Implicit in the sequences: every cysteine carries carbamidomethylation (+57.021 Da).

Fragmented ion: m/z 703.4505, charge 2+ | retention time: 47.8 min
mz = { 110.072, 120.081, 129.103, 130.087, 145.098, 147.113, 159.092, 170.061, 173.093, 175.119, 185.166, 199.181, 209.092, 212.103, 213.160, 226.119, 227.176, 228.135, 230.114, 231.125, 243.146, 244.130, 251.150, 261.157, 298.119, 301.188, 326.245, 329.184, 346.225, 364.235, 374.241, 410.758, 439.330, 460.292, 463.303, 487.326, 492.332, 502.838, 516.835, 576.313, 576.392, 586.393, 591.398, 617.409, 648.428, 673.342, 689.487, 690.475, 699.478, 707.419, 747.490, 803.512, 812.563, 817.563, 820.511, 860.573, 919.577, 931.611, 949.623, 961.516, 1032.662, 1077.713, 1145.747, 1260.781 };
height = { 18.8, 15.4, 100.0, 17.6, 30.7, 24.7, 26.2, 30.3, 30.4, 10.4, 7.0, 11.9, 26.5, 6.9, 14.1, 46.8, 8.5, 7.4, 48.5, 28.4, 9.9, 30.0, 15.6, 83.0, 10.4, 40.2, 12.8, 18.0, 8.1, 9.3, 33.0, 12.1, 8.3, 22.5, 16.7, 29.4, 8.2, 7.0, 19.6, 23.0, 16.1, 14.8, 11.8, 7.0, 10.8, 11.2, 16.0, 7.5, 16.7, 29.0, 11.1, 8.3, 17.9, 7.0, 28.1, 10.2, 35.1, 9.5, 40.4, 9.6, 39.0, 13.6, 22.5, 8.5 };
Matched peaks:
110.072	Imm-H
129.103	y1-H2O
130.087	y1-NH3
145.098	a2
147.113	y1
173.093	b2
185.166	int IV-CO
199.181	int LI-CO
212.103	b3-H2O
213.160	int IV
227.176	int LI
228.135	int IN
230.114	b3
243.146	y2-H2O
244.130	y2-NH3
251.150	int HL
261.157	y2
301.188	a4
326.245	int LIV
329.184	b4
364.235	int HLI
374.241	y3
410.758	b8++
439.330	int LIVL
460.292	b9++
463.303	int HLIV
487.326	y4
492.332	int KHLI
516.835	b10++
586.393	y5
617.409	y11++
699.478	y6
707.419	b7
812.563	y7
820.511	b8
919.577	b9
949.623	y8
1032.662	b10
1077.713	y9
1145.747	b11
Rank 1: TAGVKHLIVLINK
Probability correct: 0.99
Modified residues: none
Order taken from the database: T1-A2

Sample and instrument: The origin of the sample is Homo sapiens. Proteins were proteolysed with trypsin. Peptide fragmentation: HCD.